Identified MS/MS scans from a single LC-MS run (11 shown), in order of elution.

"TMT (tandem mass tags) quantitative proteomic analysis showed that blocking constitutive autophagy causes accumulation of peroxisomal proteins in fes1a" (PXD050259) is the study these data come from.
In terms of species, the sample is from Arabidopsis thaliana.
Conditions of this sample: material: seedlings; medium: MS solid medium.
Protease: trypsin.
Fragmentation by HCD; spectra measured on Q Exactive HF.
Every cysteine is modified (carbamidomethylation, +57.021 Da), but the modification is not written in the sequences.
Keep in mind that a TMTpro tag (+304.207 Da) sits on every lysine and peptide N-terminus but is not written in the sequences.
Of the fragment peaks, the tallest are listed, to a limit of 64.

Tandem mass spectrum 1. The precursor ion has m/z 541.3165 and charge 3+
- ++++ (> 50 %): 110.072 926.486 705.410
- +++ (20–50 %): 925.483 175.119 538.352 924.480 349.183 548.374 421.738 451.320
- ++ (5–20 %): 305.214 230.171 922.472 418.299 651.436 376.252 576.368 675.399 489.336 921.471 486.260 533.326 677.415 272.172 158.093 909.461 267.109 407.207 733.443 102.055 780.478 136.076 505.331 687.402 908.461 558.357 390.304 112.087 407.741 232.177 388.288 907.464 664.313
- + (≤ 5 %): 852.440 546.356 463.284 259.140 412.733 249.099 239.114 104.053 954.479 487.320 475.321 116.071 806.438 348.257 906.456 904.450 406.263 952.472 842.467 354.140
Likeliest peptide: AISEHEISK, secure
Calculated mass: 1620.9332 Da
Error: -3.4 ppm
Intensity explained: 49%
Cleavages seen: 8 of 8
Precursor neutral mass: 1620.928 Da
Fragment matches: 110.072 imm. H, 705.410 b4, 538.352 y2, 548.374 a3, 421.738 b5++, 451.320 y1, 305.214 tag ion, 651.436 y3, 376.252 b1, 576.368 b3, 489.336 b2, 486.260 b6++, 677.415 a4, 267.109 internal-EH, 102.055 imm. E, 780.478 y4, 687.402 b4-H2O, 558.357 b3-H2O, 412.733 b5-H2O++, 249.099 internal-EH-H2O, 239.114 internal-EH-CO, 348.257 a1, 842.467 b5, 354.140 internal-SEH

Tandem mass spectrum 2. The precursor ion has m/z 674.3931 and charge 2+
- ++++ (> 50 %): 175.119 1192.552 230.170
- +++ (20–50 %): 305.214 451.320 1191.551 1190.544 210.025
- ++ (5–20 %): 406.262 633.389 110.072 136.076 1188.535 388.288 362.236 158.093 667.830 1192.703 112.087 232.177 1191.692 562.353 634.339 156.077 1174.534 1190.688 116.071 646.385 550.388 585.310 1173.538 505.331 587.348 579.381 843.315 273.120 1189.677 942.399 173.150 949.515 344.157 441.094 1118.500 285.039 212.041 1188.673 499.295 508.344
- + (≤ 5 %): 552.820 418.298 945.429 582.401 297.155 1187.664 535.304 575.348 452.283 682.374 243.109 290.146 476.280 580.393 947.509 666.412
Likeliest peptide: TEFSAGK, probable
Calculated mass: 1346.7691 Da
Error: +1.9 ppm
Intensity explained: 16%
Cleavages seen: 6 of 6
Precursor neutral mass: 1346.772 Da
Fragment matches: 305.214 tag ion, 451.320 y1, 406.262 b1, 562.353 y3-NH3, 579.381 y3, 508.344 y2, 535.304 b2, 682.374 b3, 666.412 y4

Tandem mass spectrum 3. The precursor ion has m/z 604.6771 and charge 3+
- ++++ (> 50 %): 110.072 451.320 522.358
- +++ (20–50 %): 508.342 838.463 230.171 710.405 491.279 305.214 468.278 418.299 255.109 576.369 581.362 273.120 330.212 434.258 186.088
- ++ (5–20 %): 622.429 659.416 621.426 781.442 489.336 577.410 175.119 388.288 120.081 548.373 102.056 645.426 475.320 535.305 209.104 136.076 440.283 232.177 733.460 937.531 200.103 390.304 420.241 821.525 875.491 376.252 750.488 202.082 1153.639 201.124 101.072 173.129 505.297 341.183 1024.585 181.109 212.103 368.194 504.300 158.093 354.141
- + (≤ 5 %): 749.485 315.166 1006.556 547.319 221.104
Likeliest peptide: YIEAGVSEHAK, secure
Calculated mass: 1811.0074 Da
Error: +1.1 ppm
Intensity explained: 49%
Cleavages seen: 9 of 10
Precursor neutral mass: 1811.009 Da
Fragment matches: 110.072 imm. H, 451.320 y1, 522.358 y2, 838.463 b5, 710.405 b3, 305.214 tag ion, 468.278 b1, 581.362 b2, 330.212 y3++, 659.416 y3, 781.442 b4, 102.056 imm. E, 209.104 internal-HA, 136.076 imm. Y, 440.283 a1, 937.531 b6, 875.491 y5, 181.109 internal-HA-CO, 354.141 internal-SEH, 315.166 internal-AGVS, 1006.556 b7-H2O

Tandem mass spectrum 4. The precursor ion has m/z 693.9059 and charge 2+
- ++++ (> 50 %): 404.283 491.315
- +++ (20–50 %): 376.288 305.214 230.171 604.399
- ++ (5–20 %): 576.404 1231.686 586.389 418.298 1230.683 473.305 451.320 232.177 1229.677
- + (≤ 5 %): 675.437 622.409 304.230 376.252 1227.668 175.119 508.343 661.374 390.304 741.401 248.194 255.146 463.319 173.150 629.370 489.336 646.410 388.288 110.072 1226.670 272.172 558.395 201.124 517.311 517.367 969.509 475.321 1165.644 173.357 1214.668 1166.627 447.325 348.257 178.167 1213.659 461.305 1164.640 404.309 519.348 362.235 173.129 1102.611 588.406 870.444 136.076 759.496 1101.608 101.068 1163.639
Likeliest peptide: LVEINNQPR, probable
Calculated mass: 1385.7952 Da
Error: +1.5 ppm
Intensity explained: 14%
Cleavages seen: 6 of 8
Precursor neutral mass: 1385.797 Da
Fragment matches: 305.214 tag ion, 418.298 b1, 175.119 y1, 390.304 a1, 741.401 y6, 255.146 y2-NH3, 646.410 b3, 272.172 y2, 517.367 b2, 969.509 y8, 870.444 y7, 759.496 b4

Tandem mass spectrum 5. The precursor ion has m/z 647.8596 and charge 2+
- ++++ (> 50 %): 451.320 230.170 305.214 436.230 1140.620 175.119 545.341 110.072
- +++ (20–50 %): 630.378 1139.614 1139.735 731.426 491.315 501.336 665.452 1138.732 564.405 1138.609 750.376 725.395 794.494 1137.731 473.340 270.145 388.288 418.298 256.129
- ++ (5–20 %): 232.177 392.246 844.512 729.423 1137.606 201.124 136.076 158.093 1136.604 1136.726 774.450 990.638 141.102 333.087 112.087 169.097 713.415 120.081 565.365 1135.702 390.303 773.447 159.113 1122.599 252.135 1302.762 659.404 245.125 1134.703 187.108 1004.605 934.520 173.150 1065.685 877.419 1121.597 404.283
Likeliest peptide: ICGDIAVSR, probable
Calculated mass: 1293.7036 Da
Error: +0.8 ppm
Intensity explained: 19%
Cleavages seen: 3 of 8
Precursor neutral mass: 1293.705 Da
Fragment matches: 305.214 tag ion, 175.119 y1, 545.341 y5, 750.376 b4, 418.298 b1, 158.093 y1-NH3, 112.087 imm. R-NH3, 390.303 a1, 245.125 y2-NH3, 877.419 y8

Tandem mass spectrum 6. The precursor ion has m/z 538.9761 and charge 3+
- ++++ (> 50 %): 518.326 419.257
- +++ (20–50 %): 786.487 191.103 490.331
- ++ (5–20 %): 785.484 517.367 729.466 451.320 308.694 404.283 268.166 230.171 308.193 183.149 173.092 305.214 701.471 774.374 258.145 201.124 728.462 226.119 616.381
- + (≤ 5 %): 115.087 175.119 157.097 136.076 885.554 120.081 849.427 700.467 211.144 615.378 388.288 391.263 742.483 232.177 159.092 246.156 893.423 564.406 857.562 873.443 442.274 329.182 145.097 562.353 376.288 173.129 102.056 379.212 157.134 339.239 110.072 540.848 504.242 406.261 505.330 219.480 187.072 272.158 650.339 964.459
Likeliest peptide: VIPQVGNVEEAR, probable
Calculated mass: 1613.9062 Da
Error: +0.2 ppm
Intensity explained: 12%
Cleavages seen: 7 of 11
Precursor neutral mass: 1613.906 Da
Fragment matches: 517.367 b2, 404.283 b1, 305.214 tag ion, 774.374 y7, 175.119 y1, 742.483 b4, 246.156 y2, 873.443 y8, 376.288 a1, 102.056 imm. E, 504.242 y4

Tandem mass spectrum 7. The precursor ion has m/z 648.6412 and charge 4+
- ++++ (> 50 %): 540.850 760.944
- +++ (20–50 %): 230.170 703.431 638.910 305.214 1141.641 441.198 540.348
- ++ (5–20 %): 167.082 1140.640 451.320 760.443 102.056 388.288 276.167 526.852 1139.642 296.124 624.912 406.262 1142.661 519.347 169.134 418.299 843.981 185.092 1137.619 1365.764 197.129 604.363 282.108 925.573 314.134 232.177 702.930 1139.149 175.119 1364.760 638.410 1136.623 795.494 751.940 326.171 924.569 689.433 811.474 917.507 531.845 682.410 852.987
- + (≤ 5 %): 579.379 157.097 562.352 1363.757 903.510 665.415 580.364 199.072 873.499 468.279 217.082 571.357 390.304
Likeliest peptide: LADKLEGDEKEK, probable
Calculated mass: 2590.5324 Da
Error: +1.3 ppm
Intensity explained: 11%
Cleavages seen: 5 of 11
Precursor neutral mass: 2590.536 Da
Fragment matches: 305.214 tag ion, 451.320 y1, 102.056 imm. E, 418.299 b1, 604.363 b3, 562.352 y2-H2O, 580.364 y2, 571.357 y4++, 390.304 a1

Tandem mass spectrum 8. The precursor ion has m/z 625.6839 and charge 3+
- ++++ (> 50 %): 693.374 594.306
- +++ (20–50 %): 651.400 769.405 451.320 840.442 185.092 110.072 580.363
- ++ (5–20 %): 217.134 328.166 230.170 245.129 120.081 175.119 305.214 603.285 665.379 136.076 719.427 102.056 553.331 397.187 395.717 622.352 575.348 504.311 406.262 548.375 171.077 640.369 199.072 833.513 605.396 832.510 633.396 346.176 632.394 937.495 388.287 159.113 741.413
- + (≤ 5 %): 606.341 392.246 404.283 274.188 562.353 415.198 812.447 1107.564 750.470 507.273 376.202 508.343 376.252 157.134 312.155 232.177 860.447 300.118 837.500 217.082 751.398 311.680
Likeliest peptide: SSDVPFTSVAEK, secure
Calculated mass: 1874.0282 Da
Error: +0.9 ppm
Intensity explained: 52%
Cleavages seen: 9 of 11
Precursor neutral mass: 1874.030 Da
Fragment matches: 693.374 b4, 594.306 b3, 651.400 y3, 451.320 y1, 580.363 y2, 217.134 internal-PF-CO, 328.166 internal-PFT-H2O, 245.129 internal-PF, 120.081 imm. F, 305.214 tag ion, 665.379 a4, 102.056 imm. E, 346.176 internal-PFT, 937.495 b6, 392.246 b1, 562.353 y2-H2O, 1107.564 b8-H2O, 750.470 y4, 312.155 internal-DVP, 837.500 y5

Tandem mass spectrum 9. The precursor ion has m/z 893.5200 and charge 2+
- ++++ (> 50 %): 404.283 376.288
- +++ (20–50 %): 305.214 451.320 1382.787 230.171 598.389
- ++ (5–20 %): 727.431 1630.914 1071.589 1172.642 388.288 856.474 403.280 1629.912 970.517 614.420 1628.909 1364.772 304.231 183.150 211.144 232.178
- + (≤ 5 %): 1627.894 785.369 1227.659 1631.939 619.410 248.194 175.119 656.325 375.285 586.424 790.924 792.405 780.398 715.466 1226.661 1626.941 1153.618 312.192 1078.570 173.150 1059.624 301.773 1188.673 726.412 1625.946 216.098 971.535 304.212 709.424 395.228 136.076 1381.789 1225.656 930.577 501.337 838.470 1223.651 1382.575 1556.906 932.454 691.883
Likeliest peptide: VPLTTNEEFK, secure
Calculated mass: 1785.0169 Da
Error: +4.8 ppm
Intensity explained: 60%
Cleavages seen: 9 of 9
Precursor neutral mass: 1785.025 Da
Fragment matches: 404.283 b1, 376.288 a1, 305.214 tag ion, 451.320 y1, 598.389 y2, 727.431 y3, 856.474 y4, 970.517 y5, 614.420 b3, 183.150 internal-PL-CO, 211.144 internal-PL, 656.325 internal-PLTTNE, 586.424 a3, 715.466 b4, 312.192 internal-PLT, 216.098 internal-TN, 709.424 y3-H2O, 501.337 b2, 838.470 y4-H2O, 691.883 y9++

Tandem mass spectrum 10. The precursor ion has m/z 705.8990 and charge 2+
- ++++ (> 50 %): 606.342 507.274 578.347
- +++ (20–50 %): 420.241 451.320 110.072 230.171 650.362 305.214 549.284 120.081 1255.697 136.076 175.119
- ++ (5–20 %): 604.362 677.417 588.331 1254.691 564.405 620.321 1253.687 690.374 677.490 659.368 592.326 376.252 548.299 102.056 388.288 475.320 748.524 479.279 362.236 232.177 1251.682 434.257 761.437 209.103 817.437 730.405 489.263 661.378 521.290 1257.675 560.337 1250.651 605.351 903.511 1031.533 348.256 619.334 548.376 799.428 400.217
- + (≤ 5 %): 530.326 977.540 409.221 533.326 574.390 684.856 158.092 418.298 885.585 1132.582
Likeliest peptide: EVLDAAVFSR, probable
Calculated mass: 1409.7839 Da
Error: -0.3 ppm
Intensity explained: 15%
Cleavages seen: 6 of 9
Precursor neutral mass: 1409.783 Da
Fragment matches: 650.362 y6, 305.214 tag ion, 120.081 imm. F, 175.119 y1, 102.056 imm. E, 434.257 b1, 761.437 b4, 903.511 b6, 977.540 y9, 409.221 y3, 533.326 b2, 158.092 y1-NH3

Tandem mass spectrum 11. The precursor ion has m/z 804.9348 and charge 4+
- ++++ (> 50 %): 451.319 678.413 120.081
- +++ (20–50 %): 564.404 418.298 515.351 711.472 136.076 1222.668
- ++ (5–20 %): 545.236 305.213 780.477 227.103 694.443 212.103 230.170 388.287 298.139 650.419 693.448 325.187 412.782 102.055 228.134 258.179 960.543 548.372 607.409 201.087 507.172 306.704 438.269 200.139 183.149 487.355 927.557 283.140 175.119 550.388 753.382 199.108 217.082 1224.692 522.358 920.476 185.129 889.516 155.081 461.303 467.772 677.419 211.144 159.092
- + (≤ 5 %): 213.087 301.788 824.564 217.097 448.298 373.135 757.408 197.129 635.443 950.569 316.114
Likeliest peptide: IPPVLAELNDPMEEAETIANASGVK, probable
Calculated mass: 3215.7245 Da
Error: -4.5 ppm
Intensity explained: 30%
Cleavages seen: 8 of 24
Precursor neutral mass: 3215.710 Da
Fragment matches: 451.319 y1, 418.298 b1, 515.351 b2, 711.472 b4, 305.213 tag ion, 694.443 y4, 102.055 imm. E, 607.409 y3, 487.355 a2, 550.388 y2, 677.419 y4-NH3, 824.564 b5